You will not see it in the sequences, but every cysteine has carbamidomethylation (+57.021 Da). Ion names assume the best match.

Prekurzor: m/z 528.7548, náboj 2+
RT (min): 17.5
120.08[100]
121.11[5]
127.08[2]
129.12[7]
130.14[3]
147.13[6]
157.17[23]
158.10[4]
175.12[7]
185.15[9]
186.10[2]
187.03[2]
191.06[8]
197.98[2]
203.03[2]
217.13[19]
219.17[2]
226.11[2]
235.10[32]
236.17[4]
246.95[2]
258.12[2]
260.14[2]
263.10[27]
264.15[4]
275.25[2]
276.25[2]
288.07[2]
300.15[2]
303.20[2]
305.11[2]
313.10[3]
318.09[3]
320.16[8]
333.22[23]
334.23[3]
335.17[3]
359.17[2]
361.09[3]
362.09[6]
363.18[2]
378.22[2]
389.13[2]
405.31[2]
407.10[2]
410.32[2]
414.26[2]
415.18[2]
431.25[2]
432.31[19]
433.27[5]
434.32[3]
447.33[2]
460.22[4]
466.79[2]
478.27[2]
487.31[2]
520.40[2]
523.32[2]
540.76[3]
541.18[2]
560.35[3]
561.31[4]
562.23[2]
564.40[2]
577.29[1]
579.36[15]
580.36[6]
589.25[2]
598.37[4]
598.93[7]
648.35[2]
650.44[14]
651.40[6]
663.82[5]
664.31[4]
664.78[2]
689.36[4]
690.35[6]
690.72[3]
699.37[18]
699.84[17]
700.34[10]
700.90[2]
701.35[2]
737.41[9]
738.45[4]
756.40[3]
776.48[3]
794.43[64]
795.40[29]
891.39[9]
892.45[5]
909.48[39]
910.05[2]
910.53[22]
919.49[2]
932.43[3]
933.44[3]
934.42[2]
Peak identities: {"y1-H2O+": 129.12, "y1+": 147.13, "a2+": 235.10, "b2+": 263.10, "b3+": 320.16, "y3+": 333.22, "y4+": 432.31, "y4+ isotope": 433.27, "b5-H2O+": 460.22, "y5-H2O+": 561.31, "y5-H2O+ isotope": 562.23, "y5+": 579.36, "y5+ isotope": 580.36, "y6+": 650.44, "y6+ isotope": 651.40, "y7+": 737.41, "y7+ isotope": 738.45, "y8-H2O+": 776.48, "y8+": 794.43, "y8+ isotope": 795.40, "y9-H2O+": 891.39, "y9+": 909.48}
Peptide call: FDGSAFVGEK
Chance of being right: 99%
Alternative assignments: none
Molecular formula: C48H69N11O16
Share of listed intensity explained: 45%
Cleavages seen: 8 of 9
Protein match: DNA-directed RNA polymerase subunit beta (Nmar_0347, A9A459)
Protein positions: 936-945

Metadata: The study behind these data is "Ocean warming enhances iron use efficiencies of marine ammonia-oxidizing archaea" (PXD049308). Source species: Nitrosopumilus maritimus SCM1. Experimental condition: strain: SCM1; material: whole cells; medium: trace metal clean medium with 1 mM ammonia. Digestion was done with trypsin. Which instrument? Orbitrap Fusion. Fragments were measured at unit resolution, so match them within 0.5 m/z.